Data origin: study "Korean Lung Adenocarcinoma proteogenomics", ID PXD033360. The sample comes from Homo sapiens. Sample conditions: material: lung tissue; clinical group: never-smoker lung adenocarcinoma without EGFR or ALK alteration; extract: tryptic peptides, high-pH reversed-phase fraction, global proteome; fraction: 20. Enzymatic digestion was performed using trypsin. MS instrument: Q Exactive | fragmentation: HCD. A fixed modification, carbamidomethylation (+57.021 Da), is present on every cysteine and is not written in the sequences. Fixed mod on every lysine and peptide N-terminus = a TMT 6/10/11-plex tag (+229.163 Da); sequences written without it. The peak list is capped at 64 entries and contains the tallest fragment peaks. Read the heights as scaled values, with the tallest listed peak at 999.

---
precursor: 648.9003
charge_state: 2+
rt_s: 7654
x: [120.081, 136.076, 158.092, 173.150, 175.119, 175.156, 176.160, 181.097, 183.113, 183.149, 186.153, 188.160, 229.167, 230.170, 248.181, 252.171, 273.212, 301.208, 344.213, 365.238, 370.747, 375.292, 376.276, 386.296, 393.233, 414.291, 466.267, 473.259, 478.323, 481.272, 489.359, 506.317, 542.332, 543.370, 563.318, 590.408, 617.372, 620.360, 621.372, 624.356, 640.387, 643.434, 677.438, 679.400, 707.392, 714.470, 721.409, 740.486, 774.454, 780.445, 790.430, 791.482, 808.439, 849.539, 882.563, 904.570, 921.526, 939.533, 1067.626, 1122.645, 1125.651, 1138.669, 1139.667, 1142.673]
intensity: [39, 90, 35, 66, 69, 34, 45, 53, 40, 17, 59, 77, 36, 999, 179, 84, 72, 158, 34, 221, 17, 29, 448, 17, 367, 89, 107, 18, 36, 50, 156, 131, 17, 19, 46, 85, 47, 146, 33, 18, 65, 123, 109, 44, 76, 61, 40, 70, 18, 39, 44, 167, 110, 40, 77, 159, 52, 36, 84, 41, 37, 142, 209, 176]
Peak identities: 376.28 [y1 +K]; 489.36 [y2 +L]; 590.41 [y3 +T]; 677.44 [y4 +S]; 791.48 [y5 +N]; 904.57 [y6 +L]; 393.23 [b1 +Y]; 506.32 [b2 +L]; 620.36 [b3 +N]; 707.39 [b4 +S]; 808.44 [b5 +T]; 921.53 [b6 +L]; 774.45 [y5-NH3]; 790.43 [b5-H2O]; 365.24 [a1]; 478.32 [a2]; 679.40 [a4]; 780.45 [a5]; 640.39 [parent-NH3++]; 136.08 [Y immonium]; 230.17 [tag ion]
Peptide matches:
* YLNSTLK - 99%
PTMs: only the fixed ones
Calculated mass: 1295.7855 Da
Share of listed intensity explained: 57%
Backbone bonds with an ion: 6 of 6
Source protein: Activating signal cointegrator 1 complex subunit 3 (ASCC3, Q8N3C0)
Position in protein: 230-236
Species: Homo sapiens
Residues the ladder does not order: none